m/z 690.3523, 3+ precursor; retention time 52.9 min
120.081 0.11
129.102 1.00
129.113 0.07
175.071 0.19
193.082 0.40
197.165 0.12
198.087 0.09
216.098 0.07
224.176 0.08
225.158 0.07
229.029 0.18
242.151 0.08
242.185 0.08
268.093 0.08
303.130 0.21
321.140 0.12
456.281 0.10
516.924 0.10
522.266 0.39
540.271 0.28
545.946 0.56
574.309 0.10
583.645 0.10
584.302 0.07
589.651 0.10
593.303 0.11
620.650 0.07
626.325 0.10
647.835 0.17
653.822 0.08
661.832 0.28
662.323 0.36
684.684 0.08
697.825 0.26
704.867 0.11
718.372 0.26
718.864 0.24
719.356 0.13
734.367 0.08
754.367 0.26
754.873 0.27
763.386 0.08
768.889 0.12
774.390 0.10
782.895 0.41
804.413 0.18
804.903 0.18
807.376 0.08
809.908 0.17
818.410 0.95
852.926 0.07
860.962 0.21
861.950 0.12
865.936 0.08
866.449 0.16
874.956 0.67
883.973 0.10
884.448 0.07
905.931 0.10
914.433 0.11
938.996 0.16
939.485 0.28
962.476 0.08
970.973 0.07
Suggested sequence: KLVDYDSARHHLEALQSS - 99%
Modifications: none
Formula: C89H141N27O30
Calculated mass: 2068.0338 Da
Error: +0.6 ppm
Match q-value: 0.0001
Protein: Amphiphysin (AMPH, P49418)
Taxon: Homo sapiens
Observed mass: 2068.035 Da
Order not fixed by the main ion series: V3-D4, Y5-D6, S7-H10
Matched peaks:
129.113 imm. R
175.071 y2-H2O+
193.082 y2+
198.087 internal-QS-H2O
216.098 internal-QS
224.176 b2-H2O+
225.158 b2-NH3+
242.151 internal-LQ
242.185 b2+
303.130 y3-H2O+
321.140 y3+
456.281 b4+
584.302 b10-H2O++
593.303 b10++
661.832 b11++
718.372 b12++
734.367 b6+
774.390 b13-NH3++
782.895 b13++
807.376 y14++
809.908 b14-NH3++
818.410 b14++
874.956 b15++
884.448 y8+
914.433 y16++
970.973 y17++

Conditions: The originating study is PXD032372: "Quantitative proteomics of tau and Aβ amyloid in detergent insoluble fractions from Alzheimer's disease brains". Source organism: Homo sapiens. Experimental condition: material: frontal cortex; clinical group: Alzheimer's disease. Enzyme: Lys-N. Measured on Orbitrap Eclipse (HCD).